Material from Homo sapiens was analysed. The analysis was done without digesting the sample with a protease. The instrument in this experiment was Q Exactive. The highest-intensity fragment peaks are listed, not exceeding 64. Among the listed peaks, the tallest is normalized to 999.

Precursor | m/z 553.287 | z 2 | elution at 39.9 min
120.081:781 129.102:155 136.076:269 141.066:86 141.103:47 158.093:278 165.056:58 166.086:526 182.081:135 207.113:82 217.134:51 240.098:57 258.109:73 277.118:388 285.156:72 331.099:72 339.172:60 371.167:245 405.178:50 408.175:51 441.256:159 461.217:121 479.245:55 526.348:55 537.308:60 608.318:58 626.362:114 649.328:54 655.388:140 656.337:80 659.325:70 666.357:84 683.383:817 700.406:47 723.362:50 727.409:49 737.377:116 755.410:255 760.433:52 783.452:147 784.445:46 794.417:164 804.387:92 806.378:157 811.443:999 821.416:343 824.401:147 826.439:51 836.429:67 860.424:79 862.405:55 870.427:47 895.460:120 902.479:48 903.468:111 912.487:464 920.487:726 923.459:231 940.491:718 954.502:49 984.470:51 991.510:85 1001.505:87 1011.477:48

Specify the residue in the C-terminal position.
Phenylalanine (F).

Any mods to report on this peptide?
No, none.

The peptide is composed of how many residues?
The peptide has 9 residues.

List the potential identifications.
NAVRIEQEF (prob. 99%)

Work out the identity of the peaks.
120.081 imm(F), 158.093 a2, 166.086 y1, 240.098 int(EQ-H2O), 258.109 int(EQ), 277.118 y2-H2O, 285.156 b3, 405.178 y3-H2O, 441.256 b4, 537.308 b5-NH3, 655.388 a6, 666.357 b6-NH3, 683.383 b6, 783.452 a7, 794.417 b7-NH3, 804.387 y6-NH3, 811.443 b7, 821.416 y6, 902.479 y7-H2O, 903.468 y7-NH3, 912.487 a8, 920.487 y7, 923.459 b8-NH3, 940.491 b8, 991.510 y8

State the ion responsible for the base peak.
m/z 811.443 is due to b7, that is, the first 7 residues (NAVRIEQ), charge 1+.

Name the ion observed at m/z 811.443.
Peak m/z 811.443 -> b7: the first 7 residues (NAVRIEQ), charge 1+.

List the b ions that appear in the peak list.
b3, b4, b6, b7 and b8.